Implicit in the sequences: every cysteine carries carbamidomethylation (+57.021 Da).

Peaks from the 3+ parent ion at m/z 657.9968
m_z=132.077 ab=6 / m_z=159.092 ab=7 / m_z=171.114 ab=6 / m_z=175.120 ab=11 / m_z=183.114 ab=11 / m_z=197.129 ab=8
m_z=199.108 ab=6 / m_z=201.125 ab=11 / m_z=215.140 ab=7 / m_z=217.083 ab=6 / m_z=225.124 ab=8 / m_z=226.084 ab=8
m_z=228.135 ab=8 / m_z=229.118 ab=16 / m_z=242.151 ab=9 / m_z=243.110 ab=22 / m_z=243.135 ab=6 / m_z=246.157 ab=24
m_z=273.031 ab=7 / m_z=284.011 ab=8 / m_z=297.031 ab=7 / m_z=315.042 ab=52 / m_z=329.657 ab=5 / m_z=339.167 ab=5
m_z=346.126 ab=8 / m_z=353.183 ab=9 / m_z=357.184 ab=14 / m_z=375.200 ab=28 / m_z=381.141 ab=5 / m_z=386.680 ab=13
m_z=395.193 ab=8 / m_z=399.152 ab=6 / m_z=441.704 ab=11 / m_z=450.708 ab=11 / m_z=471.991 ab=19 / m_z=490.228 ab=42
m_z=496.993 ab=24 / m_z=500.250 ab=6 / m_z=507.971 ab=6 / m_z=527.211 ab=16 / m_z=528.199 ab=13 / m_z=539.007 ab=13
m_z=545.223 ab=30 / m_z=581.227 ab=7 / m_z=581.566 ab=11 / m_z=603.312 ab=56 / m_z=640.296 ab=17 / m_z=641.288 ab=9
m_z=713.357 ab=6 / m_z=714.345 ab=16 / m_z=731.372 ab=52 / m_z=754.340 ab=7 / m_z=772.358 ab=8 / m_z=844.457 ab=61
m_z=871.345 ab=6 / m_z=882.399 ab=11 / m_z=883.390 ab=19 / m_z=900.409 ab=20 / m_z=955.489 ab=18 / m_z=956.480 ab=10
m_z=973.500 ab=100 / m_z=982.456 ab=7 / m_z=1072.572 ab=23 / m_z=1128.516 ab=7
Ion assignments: y1 at 175.12, y2 at 246.16, y3 at 375.20, y4 at 490.23, y5 at 603.31, y6 at 731.37, y7 at 844.46, y8 at 973.50, y9 at 1072.57, b5 at 545.22, b7 at 772.36, b8 at 900.41, b10 at 1128.52, y6-H2O at 713.36, y6-NH3 at 714.35, y8-H2O at 955.49, y8-NH3 at 956.48, b4-NH3 at 399.15, b5-H2O at 527.21, b5-NH3 at 528.20, b6-H2O at 640.30, b7-H2O at 754.34, b8-H2O at 882.40, b8-NH3 at 883.39, b9-NH3 at 982.46, internal VE-CO at 201.13, internal EI-CO at 215.14, internal SE at 217.08, internal EI-H2O at 225.12, internal IN at 228.14, internal VE at 229.12, internal LQ at 242.15, internal NQ at 243.11, internal EI at 243.14, internal SEE at 346.13
Candidates:
1. QASEEINQVELQLDEAR 99%
Mods: none; Chemical formula: C81H134N24O33; Monoisotopic mass: 1970.9545 Da; Mass error: +7.1 ppm; Matched intensity: 70%; Bond coverage: 11 of 16; Protein match: SH3 domain-binding protein 5-like (SH3BP5L, Q7L8J4); Measured neutral mass: 1970.969 Da

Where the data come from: Species: Homo sapiens. Fragmentation = HCD.